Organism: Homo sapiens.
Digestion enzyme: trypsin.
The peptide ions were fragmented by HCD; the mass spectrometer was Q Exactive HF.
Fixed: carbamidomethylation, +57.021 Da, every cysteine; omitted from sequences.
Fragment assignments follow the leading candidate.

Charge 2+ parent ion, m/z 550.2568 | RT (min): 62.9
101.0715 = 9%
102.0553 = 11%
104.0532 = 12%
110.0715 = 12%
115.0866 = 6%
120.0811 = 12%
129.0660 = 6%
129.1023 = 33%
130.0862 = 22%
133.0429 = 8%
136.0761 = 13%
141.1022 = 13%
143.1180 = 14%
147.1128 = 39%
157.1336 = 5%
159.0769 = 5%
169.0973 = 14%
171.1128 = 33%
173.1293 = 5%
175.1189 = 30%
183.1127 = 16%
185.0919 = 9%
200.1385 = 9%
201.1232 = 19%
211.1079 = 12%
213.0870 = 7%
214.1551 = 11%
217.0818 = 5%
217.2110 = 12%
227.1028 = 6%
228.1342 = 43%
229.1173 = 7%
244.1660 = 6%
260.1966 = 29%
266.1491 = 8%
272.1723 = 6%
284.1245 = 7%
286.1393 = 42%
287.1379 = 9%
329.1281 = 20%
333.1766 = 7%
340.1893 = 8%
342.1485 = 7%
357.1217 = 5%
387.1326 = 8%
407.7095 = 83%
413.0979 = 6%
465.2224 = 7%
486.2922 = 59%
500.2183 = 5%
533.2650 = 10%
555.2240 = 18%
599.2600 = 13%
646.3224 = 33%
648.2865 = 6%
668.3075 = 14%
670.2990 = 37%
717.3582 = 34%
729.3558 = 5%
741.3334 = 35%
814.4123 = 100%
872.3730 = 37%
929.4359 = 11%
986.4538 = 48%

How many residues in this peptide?
Length: 9 residues.

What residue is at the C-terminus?
R, that is, arginine.

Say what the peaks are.
175.1189 [y1], 599.2600 [y4], 670.2990 [y5], 741.3334 [y6], 872.3730 [y7], 228.1342 [b2], 211.1079 [b2-NH3], 342.1485 [b3-NH3], 200.1385 [a2], 104.0532 [imm. M], 133.0429 [imm. C(cam)], 136.0761 [imm. Y]

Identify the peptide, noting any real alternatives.
1) LNMAACTYR	99%
Probably mixed in: LGDPACPEIK, 2+, precursor 550.28. Ions: 147.1128 [y1], 171.1128 [b2], 260.1966 [y2], 286.1393 [b3], 486.2922 [y4], 646.3224 [y5], 717.3582 [y6], 814.4123 [y7], 929.4359 [y8], 986.4538 [y9]